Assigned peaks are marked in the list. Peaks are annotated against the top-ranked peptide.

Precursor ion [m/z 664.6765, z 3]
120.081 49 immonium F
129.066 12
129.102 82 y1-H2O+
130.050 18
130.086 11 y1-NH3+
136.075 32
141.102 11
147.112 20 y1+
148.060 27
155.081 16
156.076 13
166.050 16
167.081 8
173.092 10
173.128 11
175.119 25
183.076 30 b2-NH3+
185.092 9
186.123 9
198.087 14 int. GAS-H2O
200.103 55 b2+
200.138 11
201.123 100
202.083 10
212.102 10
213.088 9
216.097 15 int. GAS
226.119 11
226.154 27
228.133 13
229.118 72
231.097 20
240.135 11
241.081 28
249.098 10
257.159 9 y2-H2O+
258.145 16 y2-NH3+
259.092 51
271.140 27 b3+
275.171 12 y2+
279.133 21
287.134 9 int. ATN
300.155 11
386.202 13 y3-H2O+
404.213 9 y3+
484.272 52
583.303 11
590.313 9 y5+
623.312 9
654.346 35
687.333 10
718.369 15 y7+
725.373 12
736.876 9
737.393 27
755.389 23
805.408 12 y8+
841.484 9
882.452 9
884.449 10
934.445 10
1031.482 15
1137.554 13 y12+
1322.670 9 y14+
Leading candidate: AQAATNIGKGFGASGASVEQK - very high
Modifications: none
Theoretical neutral mass: 1991.0072 Da
Error: +0.2 ppm
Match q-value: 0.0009
Peptide ends: one end was not made by the enzyme

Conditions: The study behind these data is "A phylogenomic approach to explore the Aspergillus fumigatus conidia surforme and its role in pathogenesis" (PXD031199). Recorded for this sample: material: conidial surface peptides (trypsin shaving); medium: potato dextrose agar. Proteins were proteolysed with trypsin. Instrument | Q Exactive HF.